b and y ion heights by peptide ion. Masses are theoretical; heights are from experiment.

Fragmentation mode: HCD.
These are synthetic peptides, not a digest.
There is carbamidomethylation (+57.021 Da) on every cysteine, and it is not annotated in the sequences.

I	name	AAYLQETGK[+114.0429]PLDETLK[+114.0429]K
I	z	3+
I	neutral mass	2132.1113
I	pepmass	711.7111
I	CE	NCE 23
143.0815:0.15 = b2
147.1128:0.08 = y1
306.1448:0.63 = b3
389.2507:0.05 = y2
419.2289:0.27 = b4
502.3347:0.06 = y3
529.2980:1.00 = y8++
538.7722:0.06 = b9++
547.2875:0.15 = b5
603.3824:0.08 = y4
650.3670:0.15 = y9++
676.3301:0.10 = b6
678.8777:0.24 = y10++
701.3541:0.06 = b12++
729.4016:0.47 = y11++
732.4250:0.18 = y5
777.3777:0.08 = b7
793.9229:0.47 = y12++
816.3992:0.05 = b14++
834.3992:0.07 = b8
847.4520:0.36 = y6
857.9521:1.00 = y13++
914.4942:0.86 = y14++
960.5360:0.09 = y7
996.0258:0.64 = y15++
1057.5887:0.80 = y8
1076.5371:0.36 = b9

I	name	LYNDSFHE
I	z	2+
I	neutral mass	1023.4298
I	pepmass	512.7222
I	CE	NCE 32
148.0604:0.02 = y1
277.1547:0.16 = b2
285.1194:0.82 = y2
391.1976:0.01 = b3
432.1878:0.14 = y3
456.1801:0.02 = y7++
519.2198:0.21 = y4
634.2467:0.22 = y5
748.2897:1.00 = y6
911.3530:0.48 = y7

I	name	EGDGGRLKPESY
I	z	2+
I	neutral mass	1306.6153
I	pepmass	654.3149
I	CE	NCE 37
182.0812:0.61 = y1
187.0713:0.05 = b2
269.1132:0.38 = y2
302.0983:0.02 = b3
407.2143:0.01 = b8++
455.7407:0.17 = b9++
495.2086:0.35 = y4
503.7694:0.17 = y9++
520.2620:0.07 = b10++
561.2829:0.03 = y10++
563.7780:0.12 = b11++
572.2423:0.24 = b6
589.7936:0.07 = y11++
623.3035:0.07 = y5
685.3264:0.17 = b7
736.3876:0.02 = y6
813.4213:1.00 = b8
910.4741:0.16 = b9
949.5101:0.05 = y8
1006.5316:0.13 = y9
1039.5167:0.15 = b10
1121.5586:0.08 = y10
1126.5487:0.05 = b11
1178.5801:0.08 = y11

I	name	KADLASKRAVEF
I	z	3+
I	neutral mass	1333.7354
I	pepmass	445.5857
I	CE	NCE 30
166.0863:1.00 = y1
200.1394:0.03 = b2
250.1474:0.01 = b5++
295.1288:0.04 = y2
315.1663:0.11 = b3
375.2189:0.03 = y6++
418.7349:0.06 = y7++
428.2504:0.17 = b4
435.7614:0.04 = b8++
454.2534:0.10 = y8++
471.2800:0.07 = b9++
499.2875:0.07 = b5
510.7955:0.22 = y9++
520.8142:0.22 = b10++
568.3090:0.28 = y10++
585.3355:0.59 = b11++
603.8275:0.66 = y11++
621.3355:0.07 = y5
714.4145:0.03 = b7
749.4304:0.07 = y6
836.4625:0.14 = y7
907.4996:0.08 = y8
1020.5837:0.01 = y9

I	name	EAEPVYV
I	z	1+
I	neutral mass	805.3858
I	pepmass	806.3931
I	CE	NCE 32
201.0870:0.18 = b2
281.1496:1.00 = y2
330.1296:0.22 = b3
380.2180:0.06 = y3
427.1823:0.09 = b4
477.2708:0.72 = y4
526.2507:0.19 = b5
606.3134:0.02 = y5
689.3141:0.08 = b6

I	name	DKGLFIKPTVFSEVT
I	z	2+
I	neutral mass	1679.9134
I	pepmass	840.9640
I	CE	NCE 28
120.0655:0.04 = y1
219.1339:0.19 = y2
244.1292:0.13 = b2
301.1506:0.06 = b3
348.1765:0.02 = y3
414.2347:0.25 = b4
435.2086:0.05 = y4
550.3292:0.02 = b10++
561.3031:0.21 = b5
582.2770:0.04 = y5
623.8633:0.06 = b11++
667.3793:0.10 = b12++
674.3872:0.78 = b6
731.9006:1.00 = b13++
781.4349:0.74 = b14++
783.4505:0.03 = y14++
802.4822:0.20 = b7
879.4458:0.11 = y8
1000.5826:0.04 = b9
1007.5408:0.13 = y9
1099.6510:0.16 = b10
1120.6249:0.06 = y10
1246.7194:0.13 = b11
1267.6932:0.07 = y11
1333.7515:0.05 = b12
1437.7988:0.03 = y13
1462.7941:0.08 = b13

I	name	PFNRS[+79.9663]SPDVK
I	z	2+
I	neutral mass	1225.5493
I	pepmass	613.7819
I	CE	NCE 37
147.1128:1.00 = y1
245.1284:0.09 = b2
246.1812:0.93 = y2
458.2609:0.11 = y4
491.1949:0.18 = b8++
515.2725:0.18 = b4
545.2930:0.05 = y5
981.3826:0.42 = b8
1080.4510:0.07 = b9

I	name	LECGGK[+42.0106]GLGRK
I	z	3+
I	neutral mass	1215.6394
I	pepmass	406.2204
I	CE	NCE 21
243.1339:0.13 = b2
360.2354:0.02 = y3
379.2376:0.01 = y7++
403.1646:0.02 = b3
407.7483:0.13 = y8++
487.7636:1.00 = y9++
530.3409:0.04 = y5
552.2849:0.40 = y10++